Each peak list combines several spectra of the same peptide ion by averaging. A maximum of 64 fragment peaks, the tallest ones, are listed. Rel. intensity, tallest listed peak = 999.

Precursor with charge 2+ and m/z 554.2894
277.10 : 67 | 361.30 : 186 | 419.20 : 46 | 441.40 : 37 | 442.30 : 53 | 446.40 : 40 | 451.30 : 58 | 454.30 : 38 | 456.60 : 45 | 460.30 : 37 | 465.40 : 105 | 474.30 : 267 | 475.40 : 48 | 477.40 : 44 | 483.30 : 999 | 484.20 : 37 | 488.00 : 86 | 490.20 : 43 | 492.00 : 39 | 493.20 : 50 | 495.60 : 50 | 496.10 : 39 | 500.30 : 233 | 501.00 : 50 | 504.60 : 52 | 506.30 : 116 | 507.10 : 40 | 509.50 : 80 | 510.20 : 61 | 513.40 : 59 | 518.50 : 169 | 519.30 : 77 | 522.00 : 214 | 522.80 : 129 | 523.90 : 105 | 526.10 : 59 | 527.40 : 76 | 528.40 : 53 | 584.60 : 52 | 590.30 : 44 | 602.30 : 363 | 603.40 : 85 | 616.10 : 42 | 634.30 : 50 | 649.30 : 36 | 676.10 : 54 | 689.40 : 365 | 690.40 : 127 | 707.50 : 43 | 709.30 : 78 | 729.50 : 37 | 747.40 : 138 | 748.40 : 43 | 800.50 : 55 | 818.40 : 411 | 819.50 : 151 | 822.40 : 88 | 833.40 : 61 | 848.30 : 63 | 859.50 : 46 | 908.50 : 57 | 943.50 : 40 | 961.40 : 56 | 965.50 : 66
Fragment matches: 483.30 [y9^2+], 818.40 [y8], 689.40 [y7], 602.30 [y6], 474.30 [y4], 361.30 [y3], 819.50 [y8 13C], 747.40 [b8], 690.40 [y7 13C], 506.30 [b5], 488.00 [b5-18], 603.40 [y6 13C], 527.40 [y5-18], 965.50 [y9], 848.30 [b9], 961.40 [b10], 800.50 [y8-18], 634.30 [b7], 475.40 [y4 13C], 419.20 [b4], 748.40 [b8 13C], 507.10 [b5 13C], 943.50 [b10-18]
Assignment: AAM(+15.99)ESGAITLK
Certainty: 0.99
Modifications: oxidation on M3 | Theoretical neutral mass: 1106.5642 Da | Order taken from the database: G6-A7

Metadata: Sample origin: Escherichia coli. MS/MS fragmentation: CID. Fragment m/z values are accurate only to about 0.5.